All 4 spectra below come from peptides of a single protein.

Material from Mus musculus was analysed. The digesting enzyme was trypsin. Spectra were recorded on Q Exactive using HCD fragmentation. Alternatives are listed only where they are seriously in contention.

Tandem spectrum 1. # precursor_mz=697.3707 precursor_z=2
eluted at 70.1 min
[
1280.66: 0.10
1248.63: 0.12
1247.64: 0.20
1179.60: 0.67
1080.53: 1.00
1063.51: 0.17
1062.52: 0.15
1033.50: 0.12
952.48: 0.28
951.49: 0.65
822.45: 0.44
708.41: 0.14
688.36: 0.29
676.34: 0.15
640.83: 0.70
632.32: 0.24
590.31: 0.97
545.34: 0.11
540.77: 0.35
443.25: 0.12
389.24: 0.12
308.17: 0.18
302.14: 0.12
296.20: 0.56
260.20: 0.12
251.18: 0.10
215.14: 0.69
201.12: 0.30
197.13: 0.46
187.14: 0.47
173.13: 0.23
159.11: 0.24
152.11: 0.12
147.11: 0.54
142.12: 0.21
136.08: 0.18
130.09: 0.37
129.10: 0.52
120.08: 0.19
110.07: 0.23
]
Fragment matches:
y(8) 1080.53
y(9)++ 590.31
y(10)++ 640.83
b(2) 215.14
y(9) 1179.60
y(7) 951.49
b(3)-H2O 296.20
y(1) 147.11
y(1)-H2O 129.10
a(2) 187.14
b(2)-H2O 197.13
y(6) 822.45
y(1)-NH3 130.09
y(8)++ 540.77
internal-TV 201.12
precursor-H2O++ 688.36
y(10)-NH3++ 632.32
internal-TV-CO 173.13
imm Y 136.08
y(8)-NH3 1063.51
y(8)-H2O 1062.52
y(5) 708.41
y(3) 389.24
b(4) 443.25
y(4) 545.34
y(10) 1280.66
Peptide candidates:
1) LTVEENYRLEK	0.99

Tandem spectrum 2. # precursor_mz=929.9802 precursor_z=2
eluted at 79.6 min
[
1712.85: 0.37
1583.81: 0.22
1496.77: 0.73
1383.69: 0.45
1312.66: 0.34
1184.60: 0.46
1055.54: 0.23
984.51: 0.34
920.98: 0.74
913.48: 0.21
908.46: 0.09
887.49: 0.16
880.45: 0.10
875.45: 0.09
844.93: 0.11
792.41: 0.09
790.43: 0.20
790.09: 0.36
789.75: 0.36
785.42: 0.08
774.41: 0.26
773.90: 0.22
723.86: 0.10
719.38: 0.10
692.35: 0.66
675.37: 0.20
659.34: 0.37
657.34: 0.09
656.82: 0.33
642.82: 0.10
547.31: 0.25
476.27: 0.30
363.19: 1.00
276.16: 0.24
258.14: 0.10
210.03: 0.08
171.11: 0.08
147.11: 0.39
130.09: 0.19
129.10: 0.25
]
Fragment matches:
y(3) 363.19
precursor-H2O++ 920.98
b(14) 1496.77
b(13)++ 692.35
b(11) 1184.60
b(13) 1383.69
y(1) 147.11
y(12)++ 659.34
b(16) 1712.85
b(12) 1312.66
b(9) 984.51
b(12)++ 656.82
y(4) 476.27
y(1)-H2O 129.10
y(5) 547.31
y(2) 276.16
b(10) 1055.54
b(15) 1583.81
y(6) 675.37
y(1)-NH3 130.09
y(15)++ 844.93
y(16)++ 880.45
y(2)-H2O 258.14
y(13)++ 723.86
y(8) 875.45
b(15)++ 792.41
b(7) 785.42
b(2) 171.11
Peptide candidates:
1) VALEESRAQAEQALSEK	0.99

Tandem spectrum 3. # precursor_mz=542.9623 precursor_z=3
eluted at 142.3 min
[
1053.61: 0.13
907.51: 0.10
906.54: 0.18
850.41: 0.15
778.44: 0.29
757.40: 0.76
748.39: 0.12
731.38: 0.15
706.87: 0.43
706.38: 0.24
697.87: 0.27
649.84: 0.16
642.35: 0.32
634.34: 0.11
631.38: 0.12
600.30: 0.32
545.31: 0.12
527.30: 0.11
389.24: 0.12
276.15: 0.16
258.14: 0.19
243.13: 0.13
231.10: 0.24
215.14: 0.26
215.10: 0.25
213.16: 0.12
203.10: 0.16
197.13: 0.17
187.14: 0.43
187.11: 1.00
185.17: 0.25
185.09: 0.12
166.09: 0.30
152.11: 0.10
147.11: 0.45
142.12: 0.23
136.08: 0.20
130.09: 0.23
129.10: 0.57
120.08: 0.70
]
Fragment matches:
y(12)++ 757.40
imm F 120.08
y(1)-H2O 129.10
y(1) 147.11
y(11)++ 706.87
a(2) 187.14
y(10)++ 642.35
y(6) 778.44
y(11)-H2O++ 697.87
b(2) 215.14
internal-TE 231.10
y(1)-NH3 130.09
y(2)-H2O 258.14
y(7) 906.54
b(2)-H2O 197.13
y(2) 276.15
internal-TE-CO 203.10
internal-EL 243.13
y(12)-H2O++ 748.39
y(3) 389.24
y(8)++ 527.30
Peptide candidates:
1) LTETEFKFELLEK	0.99

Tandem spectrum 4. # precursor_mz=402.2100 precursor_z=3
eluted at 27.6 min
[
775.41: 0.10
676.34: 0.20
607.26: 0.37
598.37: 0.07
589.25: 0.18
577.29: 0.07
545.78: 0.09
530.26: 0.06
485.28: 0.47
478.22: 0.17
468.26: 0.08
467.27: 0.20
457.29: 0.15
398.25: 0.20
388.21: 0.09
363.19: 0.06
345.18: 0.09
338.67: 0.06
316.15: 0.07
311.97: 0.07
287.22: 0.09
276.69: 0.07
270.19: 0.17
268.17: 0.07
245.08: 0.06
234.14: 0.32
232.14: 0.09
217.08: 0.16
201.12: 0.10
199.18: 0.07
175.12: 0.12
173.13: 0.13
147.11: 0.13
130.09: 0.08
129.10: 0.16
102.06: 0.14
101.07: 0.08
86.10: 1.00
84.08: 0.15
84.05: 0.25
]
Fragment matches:
imm L/I 86.10
b(4) 485.28
y(5) 607.26
y(2) 234.14
imm E-H2O 84.05
b(3) 398.25
b(4)-H2O 467.27
y(5)-H2O 589.25
y(4) 478.22
b(2) 270.19
y(1)-H2O 129.10
internal-ES 217.08
a(4) 457.29
imm K-NH3 84.08
imm E 102.06
internal-SL-CO 173.13
y(1) 147.11
internal-SL 201.12
y(3)-H2O 345.18
y(1)-NH3 130.09
imm Q 101.07
b(5) 598.37
y(3) 363.19
internal-ED 245.08
Peptide candidates:
1) RIQSLEDESK	0.99

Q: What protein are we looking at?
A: Melanoma inhibitory activity protein 2 (Mia2, Q91ZV0).

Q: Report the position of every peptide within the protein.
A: RIQSLEDESK (769-778), VALEESRAQAEQALSEK (841-857), LTVEENYRLEK (995-1005), LTETEFKFELLEK (1083-1095).

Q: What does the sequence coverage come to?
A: They account for 51 of the protein's 1396 residues (4%).